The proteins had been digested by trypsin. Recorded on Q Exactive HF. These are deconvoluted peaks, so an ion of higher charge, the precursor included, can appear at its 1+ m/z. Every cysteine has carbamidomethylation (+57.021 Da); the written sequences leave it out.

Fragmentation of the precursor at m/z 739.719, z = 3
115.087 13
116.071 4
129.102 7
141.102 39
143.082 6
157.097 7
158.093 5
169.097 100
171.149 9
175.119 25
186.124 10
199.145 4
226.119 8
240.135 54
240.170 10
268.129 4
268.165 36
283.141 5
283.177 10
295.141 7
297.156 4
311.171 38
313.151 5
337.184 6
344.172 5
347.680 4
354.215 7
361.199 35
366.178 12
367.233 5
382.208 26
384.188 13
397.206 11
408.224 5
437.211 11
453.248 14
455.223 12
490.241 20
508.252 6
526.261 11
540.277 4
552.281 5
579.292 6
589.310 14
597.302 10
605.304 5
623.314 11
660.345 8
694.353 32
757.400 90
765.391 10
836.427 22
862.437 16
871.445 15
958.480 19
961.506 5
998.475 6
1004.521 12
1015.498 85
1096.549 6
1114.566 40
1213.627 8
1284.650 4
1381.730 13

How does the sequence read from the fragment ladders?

Precursor at m/z 739.719 and 3+, hence neutral mass 2216.135 Da.

y ladder as read from the C-terminus, with water plus a proton (19.018) as the base:
y1 175.119: +156.101 = R
y2 361.199: +186.080 = W
y3 490.241: +129.042 = E
y4 589.310: +99.069 = V
y5 660.345: +71.035 = A
y6 757.400: +97.055 = P
y7 871.445: +114.045 = N
y8 958.480: +87.035 = S
y9 1015.498: +57.018 = G
y10 1114.566: +99.068 = V
y11 1213.627: +99.061 = V
y13 1381.730: +168.103 = a mass that would fit A + P
Last y ion to MH+: 835.41 = a gap of unknown composition

The b series is read from the N-terminus and starts from a proton (1.007):
b2 143.082: +142.075 = tentatively A + A
b3 240.135: +97.053 = P
b4 311.171: +71.036 = A
b5 382.208: +71.037 = A
b6 453.248: +71.040 = A
b7 540.277: +87.029 = S
b8 597.302: +57.025 = G
b9 694.353: +97.051 = P
b10 765.391: +71.038 = A
b11 836.427: +71.036 = A
b13 1004.521: +168.094 = a mass that would fit A + P

These steps get as far as <142.075>PAAASGPAA<168.094>VVGSNPAVEWR, leaving the gaps open.

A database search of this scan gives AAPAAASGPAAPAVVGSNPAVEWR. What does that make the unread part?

AA accounts for the 142.075 gap (calc. 142.074).
PA accounts for the 168.094 gap (calc. 168.090).
Peptide mass: 2216.134 Da (calculated).

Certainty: almost certain
Assigned peaks:
115.087: a2
129.102: internal-VG-CO
141.102: internal-AP-CO
143.082: b2
157.097: internal-VG
158.093: y1-NH3
169.097: internal-AP
171.149: internal-VV-CO
175.119: y1
199.145: internal-VV
226.119: internal-GPA
240.135: b3
268.165: internal-PAV
283.141: internal-NPA
283.177: a4
297.156: internal-GPAA
311.171: b4
313.151: internal-ASGP
344.172: y2-NH3
354.215: a5
361.199: y2
367.233: internal-PAVV
382.208: b5
397.206: internal-PAVE
408.224: internal-PAAPA
453.248: b6
455.223: internal-PAAASG
490.241: y3
508.252: y9²⁺
540.277: b7
579.292: b8-H2O
589.310: y4
597.302: b8
660.345: y5
694.353: b9
757.400: y6
765.391: b10
836.427: b11
871.445: y7
958.480: y8
998.475: y9-NH3
1004.521: b13
1015.498: y9
1096.549: y10-H2O
1114.566: y10
1213.627: y11
1381.730: y13